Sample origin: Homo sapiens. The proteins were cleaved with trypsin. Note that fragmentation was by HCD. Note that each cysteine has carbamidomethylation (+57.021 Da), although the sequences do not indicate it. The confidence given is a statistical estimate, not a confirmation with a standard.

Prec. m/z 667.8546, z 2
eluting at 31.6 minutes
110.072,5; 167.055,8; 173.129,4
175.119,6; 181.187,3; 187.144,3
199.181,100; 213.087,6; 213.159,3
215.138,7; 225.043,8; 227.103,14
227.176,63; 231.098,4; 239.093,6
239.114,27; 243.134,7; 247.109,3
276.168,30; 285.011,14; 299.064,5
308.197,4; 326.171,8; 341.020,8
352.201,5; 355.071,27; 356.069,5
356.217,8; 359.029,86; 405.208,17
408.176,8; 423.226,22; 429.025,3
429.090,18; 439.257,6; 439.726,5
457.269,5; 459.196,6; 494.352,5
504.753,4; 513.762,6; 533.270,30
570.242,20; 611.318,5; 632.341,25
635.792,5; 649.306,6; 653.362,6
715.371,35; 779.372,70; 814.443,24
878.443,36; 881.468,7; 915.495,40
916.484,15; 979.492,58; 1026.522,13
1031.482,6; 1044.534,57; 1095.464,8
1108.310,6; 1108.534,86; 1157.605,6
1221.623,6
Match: ILETVM[Oxidation]VQETR
Match confidence: very high
Modified residues: oxidation on M6; Molecular formula: C56H99N15O20S; Monoisotopic mass: 1333.6912 Da; Precursor error: +2.6 ppm; Protein: Retinoblastoma-like protein 1 (RBL1, P28749); Organism: Homo sapiens; Observed mass: 1333.695 Da
Peak annotations: 175.119 y1 | 276.168 y2 | 405.208 y3 | 533.270 y4 | 632.341 y5 | 779.372 y6 | 878.443 y7 | 439.726 y7 2+ | 979.492 y8 | 1108.534 y9 | 1221.623 y10 | 611.318 y10 2+ | 227.176 b2 | 356.217 b3 | 457.269 b4 | 715.371 y6-CH4SO | 814.443 y7-CH4SO | 915.495 y8-CH4SO | 1044.534 y9-CH4SO | 439.257 b4-H2O | 199.181 a2 | 213.087 internal ET-H2O | 215.138 internal LE-CO | 231.098 internal ET | 243.134 internal LE